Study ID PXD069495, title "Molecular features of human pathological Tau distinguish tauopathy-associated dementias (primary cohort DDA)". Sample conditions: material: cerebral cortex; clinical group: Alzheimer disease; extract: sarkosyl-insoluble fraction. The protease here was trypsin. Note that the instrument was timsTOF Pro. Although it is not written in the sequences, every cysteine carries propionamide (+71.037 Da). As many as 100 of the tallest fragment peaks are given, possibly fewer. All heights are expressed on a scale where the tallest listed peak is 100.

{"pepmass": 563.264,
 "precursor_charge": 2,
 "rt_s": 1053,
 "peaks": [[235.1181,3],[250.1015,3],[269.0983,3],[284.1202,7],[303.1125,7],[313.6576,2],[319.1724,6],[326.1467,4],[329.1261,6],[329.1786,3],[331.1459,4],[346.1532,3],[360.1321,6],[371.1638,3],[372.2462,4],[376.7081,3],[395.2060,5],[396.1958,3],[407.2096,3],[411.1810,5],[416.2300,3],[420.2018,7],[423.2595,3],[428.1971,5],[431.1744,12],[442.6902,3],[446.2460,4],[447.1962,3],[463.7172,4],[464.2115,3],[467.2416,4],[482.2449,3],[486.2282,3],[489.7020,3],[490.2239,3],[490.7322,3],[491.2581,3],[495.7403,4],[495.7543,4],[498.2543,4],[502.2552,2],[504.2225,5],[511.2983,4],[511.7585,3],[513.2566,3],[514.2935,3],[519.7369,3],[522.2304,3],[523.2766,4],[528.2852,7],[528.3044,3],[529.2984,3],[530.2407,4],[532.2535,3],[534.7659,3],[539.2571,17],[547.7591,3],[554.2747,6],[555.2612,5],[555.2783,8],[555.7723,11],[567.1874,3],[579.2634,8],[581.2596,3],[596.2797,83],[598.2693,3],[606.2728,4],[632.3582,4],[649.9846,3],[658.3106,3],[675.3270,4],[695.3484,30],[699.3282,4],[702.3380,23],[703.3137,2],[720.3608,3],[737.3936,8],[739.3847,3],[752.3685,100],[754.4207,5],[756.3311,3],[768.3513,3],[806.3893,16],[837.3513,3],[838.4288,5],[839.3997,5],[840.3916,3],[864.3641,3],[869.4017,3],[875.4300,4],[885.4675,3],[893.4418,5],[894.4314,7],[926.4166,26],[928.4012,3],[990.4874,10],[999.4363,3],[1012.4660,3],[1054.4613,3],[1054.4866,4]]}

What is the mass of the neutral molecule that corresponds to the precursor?
M = (m/z − 1.00728) × 2 = 1124.513 Da.

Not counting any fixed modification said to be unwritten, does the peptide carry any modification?
No, none.

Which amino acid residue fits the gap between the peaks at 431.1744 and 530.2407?
With a residue mass of 99.0684, valine (V) matches the gap of 99.0663.

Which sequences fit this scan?
AGACGVGGYGSR
P(correct): 0.99

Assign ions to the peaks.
[(303.1125, "internal GAC"), (319.1724, "y3"), (331.1459, "internal CGV"), (360.1321, "internal GACG"), (431.1744, "b5"), (463.7172, "y9^2"), (490.2239, "y10-H2O^2"), (522.2304, "y5-NH3"), (530.2407, "b6"), (539.2571, "y5"), (596.2797, "y6"), (695.3484, "y7"), (752.3685, "y8"), (864.3641, "b10"), (926.4166, "y9"), (1054.4613, "y11")]

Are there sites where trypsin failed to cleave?
No missed cleavages.

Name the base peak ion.
m/z 752.3685, ion y8, the last 8 residues (GVGGYGSR), charge 1+.